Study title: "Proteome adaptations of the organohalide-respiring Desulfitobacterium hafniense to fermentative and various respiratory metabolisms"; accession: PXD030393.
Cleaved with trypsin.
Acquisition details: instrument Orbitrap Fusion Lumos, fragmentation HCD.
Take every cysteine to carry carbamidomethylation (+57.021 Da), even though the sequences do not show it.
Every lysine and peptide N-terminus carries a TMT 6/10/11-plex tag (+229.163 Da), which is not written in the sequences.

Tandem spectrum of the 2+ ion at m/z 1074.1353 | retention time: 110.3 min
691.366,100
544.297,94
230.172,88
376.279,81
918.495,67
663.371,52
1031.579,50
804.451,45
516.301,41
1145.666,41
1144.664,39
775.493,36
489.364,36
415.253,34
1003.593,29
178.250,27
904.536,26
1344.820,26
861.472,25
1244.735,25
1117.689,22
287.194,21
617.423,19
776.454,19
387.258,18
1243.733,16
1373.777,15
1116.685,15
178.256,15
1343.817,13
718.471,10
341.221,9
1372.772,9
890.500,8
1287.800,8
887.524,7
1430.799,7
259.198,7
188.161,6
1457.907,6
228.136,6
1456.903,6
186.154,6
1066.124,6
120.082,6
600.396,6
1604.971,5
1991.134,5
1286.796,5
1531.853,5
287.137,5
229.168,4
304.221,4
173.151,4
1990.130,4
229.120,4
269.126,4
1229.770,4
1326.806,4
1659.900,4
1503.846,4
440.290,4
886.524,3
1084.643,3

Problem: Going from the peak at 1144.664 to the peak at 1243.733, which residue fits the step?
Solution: The residue matching the gap of 99.069 is valine (V), residue mass 99.068.

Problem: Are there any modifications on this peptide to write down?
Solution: No, none.

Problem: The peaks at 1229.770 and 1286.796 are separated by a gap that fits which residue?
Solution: The spacing of 57.026 matches glycine (G), whose residue mass is 57.021.

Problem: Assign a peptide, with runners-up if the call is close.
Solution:
- GQEFIGGILVEGTQIK, firm, 99%

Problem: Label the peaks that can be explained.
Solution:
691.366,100 b4
544.297,94 b3
230.172,88 intact tag
376.279,81 y1
918.495,67 b7
663.371,52 a4
1031.579,50 b8
804.451,45 b5
516.301,41 a3
1145.666,41 b9 iso1
1144.664,39 b9
775.493,36 y5
489.364,36 y2
415.253,34 b2
1003.593,29 n/a
178.250,27 n/a
904.536,26 y6
1344.820,26 n/a
861.472,25 b6
1244.735,25 n/a
1117.689,22 n/a
287.194,21 b1
617.423,19 y3
776.454,19 a5
387.258,18 a2
1243.733,16 b10
1373.777,15 n/a
1116.685,15 y8
178.256,15 n/a
1343.817,13 y11
718.471,10 y4
341.221,9 IGGI internal
1372.772,9 b11
890.500,8 a7
1287.800,8 y10 iso1
887.524,7 n/a
1430.799,7 n/a
259.198,7 a1
188.161,6 n/a
1457.907,6 y12 iso1
228.136,6 IGG internal
1456.903,6 y12
186.154,6 n/a
1066.124,6 n/a
120.082,6 imm F
600.396,6 y3-NH3
1604.971,5 n/a
1991.134,5 n/a
1286.796,5 y10
1531.853,5 n/a
287.137,5 GTQ internal
229.168,4 n/a
304.221,4 n/a
173.151,4 n/a
1990.130,4 n/a
229.120,4 VE internal
269.126,4 GTQ-H2O internal
1229.770,4 y9
1326.806,4 n/a
1659.900,4 n/a
1503.846,4 n/a
440.290,4 n/a
886.524,3 y6-H2O
1084.643,3 n/a

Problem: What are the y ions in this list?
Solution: y1, y2, y3, y4, y5, y6, y8, y9, y10, y11 and y12.

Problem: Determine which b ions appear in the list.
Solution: b1, b2, b3, b4, b5, b6, b7, b8, b9, b10 and b11.

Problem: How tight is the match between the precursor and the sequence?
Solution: Theoretical m/z = 1074.1275, thus error = +7.3 ppm.

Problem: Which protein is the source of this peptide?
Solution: Amidohydrolase (Dhaf_1389, B8G2C7), residues 19 to 34.